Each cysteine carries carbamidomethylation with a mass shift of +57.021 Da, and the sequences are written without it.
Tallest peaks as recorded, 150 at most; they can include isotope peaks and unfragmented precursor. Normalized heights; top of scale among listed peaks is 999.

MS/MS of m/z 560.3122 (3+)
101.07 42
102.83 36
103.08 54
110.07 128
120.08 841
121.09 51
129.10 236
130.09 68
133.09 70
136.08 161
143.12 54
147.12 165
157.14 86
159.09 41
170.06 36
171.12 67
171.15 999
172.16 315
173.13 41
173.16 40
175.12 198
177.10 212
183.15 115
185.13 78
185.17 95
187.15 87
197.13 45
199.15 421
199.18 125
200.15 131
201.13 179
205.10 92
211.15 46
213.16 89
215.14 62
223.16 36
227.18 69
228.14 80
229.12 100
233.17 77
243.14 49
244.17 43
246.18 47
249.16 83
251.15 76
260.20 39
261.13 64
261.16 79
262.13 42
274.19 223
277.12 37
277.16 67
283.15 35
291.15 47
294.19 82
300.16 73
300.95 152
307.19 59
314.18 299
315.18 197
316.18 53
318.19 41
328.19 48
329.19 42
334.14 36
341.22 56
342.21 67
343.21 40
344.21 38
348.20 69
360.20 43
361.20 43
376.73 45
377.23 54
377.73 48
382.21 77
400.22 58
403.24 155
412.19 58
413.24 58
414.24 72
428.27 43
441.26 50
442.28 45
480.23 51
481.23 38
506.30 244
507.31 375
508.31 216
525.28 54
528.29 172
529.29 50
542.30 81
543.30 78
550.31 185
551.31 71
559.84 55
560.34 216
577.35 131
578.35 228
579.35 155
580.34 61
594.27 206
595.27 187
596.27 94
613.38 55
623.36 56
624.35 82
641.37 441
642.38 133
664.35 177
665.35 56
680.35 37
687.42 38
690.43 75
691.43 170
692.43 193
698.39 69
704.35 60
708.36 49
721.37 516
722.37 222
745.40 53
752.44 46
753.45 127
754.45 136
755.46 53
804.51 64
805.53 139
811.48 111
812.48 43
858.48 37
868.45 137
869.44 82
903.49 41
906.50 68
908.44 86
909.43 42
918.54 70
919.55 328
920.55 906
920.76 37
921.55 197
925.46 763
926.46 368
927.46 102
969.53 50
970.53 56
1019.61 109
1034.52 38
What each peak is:
imm Q: 101.07
imm F: 120.08
imm F isotope: 121.09
y1: 175.12
y2: 274.19
b3-H2O: 283.15
IGF internal: 318.19
VQL internal: 341.22
b4-H2O: 382.21
b4: 400.22
y3: 403.24
b5: 528.29
b5 isotope: 529.29
y4: 550.31
y4 isotope: 551.31
a6: 613.38
b6-H2O: 623.36
b6-NH3: 624.35
b6: 641.37
b6 isotope: 642.38
y5: 664.35
y5 isotope: 665.35
y6-NH3: 704.35
y6: 721.37
y6 isotope: 722.37
b7: 754.45
b7 isotope: 755.46
b8: 811.48
b8 isotope: 812.48
y7: 868.45
y8-NH3: 908.44
y8: 925.46
y8 isotope: 926.46
y8 2nd isotope: 927.46
Plausible peptides:
* GDKVQLIGFGNFEVR - 99%
Modified residues: none | Chemical formula: C76H119N21O22 | Calculated mass: 1677.8839 Da | Share of listed intensity explained: 31% | Backbone bonds with an ion: 11 of 14 | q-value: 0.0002 | Protein match: HU family DNA-binding protein (hbs, A0A1D2JWY2) | Organism: Brochothrix thermosphacta | Precursor neutral mass: 1677.915 Da | Order taken from the database: G1-V4
Probably mixed in: VVDLLAPYVK [z=2] - y1 147.12, b2 199.15, y2 246.18, b3 314.18, y4 506.30, y5 577.35, y6 690.43, y8 918.54

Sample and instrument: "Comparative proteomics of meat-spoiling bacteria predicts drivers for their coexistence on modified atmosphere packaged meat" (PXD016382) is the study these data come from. Enzyme used for proteolysis: trypsin. Data were collected with HCD fragmentation on Q Exactive HF-X.